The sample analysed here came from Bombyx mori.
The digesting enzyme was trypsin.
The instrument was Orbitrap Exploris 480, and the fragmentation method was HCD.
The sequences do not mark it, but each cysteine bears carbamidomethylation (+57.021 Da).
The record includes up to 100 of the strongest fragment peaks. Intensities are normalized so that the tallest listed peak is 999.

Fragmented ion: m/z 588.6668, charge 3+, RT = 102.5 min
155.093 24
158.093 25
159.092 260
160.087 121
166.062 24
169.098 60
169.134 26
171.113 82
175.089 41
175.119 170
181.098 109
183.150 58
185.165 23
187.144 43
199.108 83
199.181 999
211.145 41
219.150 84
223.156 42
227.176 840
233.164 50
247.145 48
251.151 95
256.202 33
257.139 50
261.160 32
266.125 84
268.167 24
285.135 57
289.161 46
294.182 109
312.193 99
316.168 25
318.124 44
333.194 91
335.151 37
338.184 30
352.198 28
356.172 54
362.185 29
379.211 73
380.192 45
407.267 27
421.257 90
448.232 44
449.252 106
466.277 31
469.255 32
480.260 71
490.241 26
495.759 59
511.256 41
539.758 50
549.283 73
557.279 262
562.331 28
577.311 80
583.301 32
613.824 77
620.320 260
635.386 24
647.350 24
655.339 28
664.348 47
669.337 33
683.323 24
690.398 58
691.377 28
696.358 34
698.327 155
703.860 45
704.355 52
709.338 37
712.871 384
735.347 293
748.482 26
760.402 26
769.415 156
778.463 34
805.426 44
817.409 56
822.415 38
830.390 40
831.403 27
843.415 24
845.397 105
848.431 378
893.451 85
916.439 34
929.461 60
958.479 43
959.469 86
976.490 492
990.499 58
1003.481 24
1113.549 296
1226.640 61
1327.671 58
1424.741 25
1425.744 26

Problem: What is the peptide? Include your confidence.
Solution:
1. ILLPTLHQIDATLCR (prob. 99%)

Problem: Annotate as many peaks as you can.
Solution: 158.093 [y1-NH3], 171.113 [int PT-CO], 175.119 [y1], 181.098 [int PT-H2O], 183.150 [int LP-CO], 199.108 [int PT], 199.181 [a2], 211.145 [int LP], 223.156 [int LH-CO], 227.176 [b2], 251.151 [int LH], 266.125 [int HQ], 294.182 [int LPT-H2O], 312.193 [int LPT], 318.124 [y2-NH3], 335.151 [y2], 352.198 [int TLH], 379.211 [int LHQ], 448.232 [y3], 449.252 [int PTLH], 480.260 [int TLHQ], 549.283 [y4], 557.279 [y9 2+], 577.311 [int PTLHQ], 613.824 [y10 2+], 620.320 [y5], 655.339 [y11-H2O 2+], 664.348 [y11 2+], 690.398 [int PTLHQI], 703.860 [y12-H2O 2+], 704.355 [y12-NH3 2+], 712.871 [y12 2+], 735.347 [y6], 760.402 [y13-H2O 2+], 769.415 [y13 2+], 831.403 [y7-NH3], 848.431 [y7], 958.479 [y8-H2O], 959.469 [y8-NH3], 976.490 [y8], 1113.549 [y9], 1226.640 [y10], 1327.671 [y11], 1424.741 [y12], 1425.744 [y12 iso1]

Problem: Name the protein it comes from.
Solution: Dynein axonemal assembly factor 1 homolog (A0A8R2C4X7), residues 326 to 340.